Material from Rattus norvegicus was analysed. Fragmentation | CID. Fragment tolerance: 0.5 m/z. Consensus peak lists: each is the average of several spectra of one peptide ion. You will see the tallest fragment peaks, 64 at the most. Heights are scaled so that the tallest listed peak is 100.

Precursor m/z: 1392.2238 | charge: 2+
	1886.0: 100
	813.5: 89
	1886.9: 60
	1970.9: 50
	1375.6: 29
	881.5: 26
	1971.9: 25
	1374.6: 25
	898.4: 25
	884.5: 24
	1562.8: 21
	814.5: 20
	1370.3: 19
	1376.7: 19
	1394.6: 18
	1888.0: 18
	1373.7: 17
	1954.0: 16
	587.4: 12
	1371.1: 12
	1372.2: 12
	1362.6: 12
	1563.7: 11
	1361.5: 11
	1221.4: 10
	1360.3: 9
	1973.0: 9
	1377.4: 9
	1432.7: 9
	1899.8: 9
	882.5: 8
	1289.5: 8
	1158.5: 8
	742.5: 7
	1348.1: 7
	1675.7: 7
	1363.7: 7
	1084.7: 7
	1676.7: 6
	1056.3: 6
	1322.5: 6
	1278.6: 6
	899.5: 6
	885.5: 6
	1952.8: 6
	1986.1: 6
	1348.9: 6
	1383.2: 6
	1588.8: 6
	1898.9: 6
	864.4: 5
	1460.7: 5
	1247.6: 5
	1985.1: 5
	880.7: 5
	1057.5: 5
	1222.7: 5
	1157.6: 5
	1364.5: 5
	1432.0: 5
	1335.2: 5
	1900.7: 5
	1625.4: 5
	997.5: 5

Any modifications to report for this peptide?
No modifications to list.

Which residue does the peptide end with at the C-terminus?
Arginine, written R.

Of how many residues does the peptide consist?
25 residues.

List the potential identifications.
{"NWAQELGVPIISIDYSLAPEAPFPR": "99%"}

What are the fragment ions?
587.4 = y5, 813.5 = y7, 884.5 = y8, 997.5 = y9, 1084.7 = y10, 1247.6 = y11, 1362.6 = y12, 1562.8 = y14, 1675.7 = y15, 1886.0 = y17, 1985.1 = y18, 1335.2 = y24^2, 742.5 = b6, 898.4 = b8, 1221.4 = b11, 1899.8 = b17, 1970.9 = b18, 881.5 = b8-NH3, 1954.0 = b18-NH3, 1383.2 = p-H2O^2, 814.5 = y7 13C, 882.5 = b8-NH3 13C, 885.5 = y8 13C, 899.5 = b8 13C, 1363.7 = y12 13C, 1563.7 = y14 13C, 1676.7 = y15 13C, 1886.9 = y17 13C, 1900.7 = b17 13C, 1971.9 = b18 13C, 1986.1 = y18 13C